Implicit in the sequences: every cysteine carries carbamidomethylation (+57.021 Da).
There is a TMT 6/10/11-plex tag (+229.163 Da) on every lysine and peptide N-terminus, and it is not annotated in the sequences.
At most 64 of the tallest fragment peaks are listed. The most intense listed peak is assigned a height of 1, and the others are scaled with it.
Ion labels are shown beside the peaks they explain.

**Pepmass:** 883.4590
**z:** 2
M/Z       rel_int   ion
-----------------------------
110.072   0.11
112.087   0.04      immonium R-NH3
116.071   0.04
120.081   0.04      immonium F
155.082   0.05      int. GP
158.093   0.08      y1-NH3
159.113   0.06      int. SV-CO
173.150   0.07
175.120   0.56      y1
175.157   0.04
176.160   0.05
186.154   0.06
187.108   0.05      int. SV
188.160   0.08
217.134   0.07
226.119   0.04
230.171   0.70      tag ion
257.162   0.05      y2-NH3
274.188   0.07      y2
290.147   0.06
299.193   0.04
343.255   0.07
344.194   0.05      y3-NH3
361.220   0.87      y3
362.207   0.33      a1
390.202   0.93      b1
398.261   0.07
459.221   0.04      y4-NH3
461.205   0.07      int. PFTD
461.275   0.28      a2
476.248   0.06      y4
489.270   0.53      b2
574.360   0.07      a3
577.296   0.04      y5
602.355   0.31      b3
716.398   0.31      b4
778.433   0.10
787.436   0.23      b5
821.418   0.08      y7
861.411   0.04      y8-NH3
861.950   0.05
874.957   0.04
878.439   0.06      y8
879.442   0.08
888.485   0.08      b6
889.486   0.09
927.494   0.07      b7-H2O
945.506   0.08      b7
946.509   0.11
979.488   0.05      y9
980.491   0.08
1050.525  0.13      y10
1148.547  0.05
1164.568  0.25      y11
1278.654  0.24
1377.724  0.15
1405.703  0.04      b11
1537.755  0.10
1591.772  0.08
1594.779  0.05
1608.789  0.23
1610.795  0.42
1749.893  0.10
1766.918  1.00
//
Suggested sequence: CVINATGPFTDSVR
ID confidence: almost certain
Modified residues: only the fixed ones
Calculated monoisotopic mass: 1764.9032 Da
Error: +0.2 ppm
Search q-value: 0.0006
Protein: Glycerol-3-phosphate dehydrogenase, mitochondrial (GPD2, P43304)
Precursor neutral mass: 1764.903 Da
Residues whose order the peaks leave open: P8-F9

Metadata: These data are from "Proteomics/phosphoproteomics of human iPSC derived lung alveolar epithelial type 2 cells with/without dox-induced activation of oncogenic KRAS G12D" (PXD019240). Origin (species): Homo sapiens. The protease used was trypsin. Measured on Q Exactive HF-X. Fragments with a clear isotope pattern were recalculated as singly charged ions.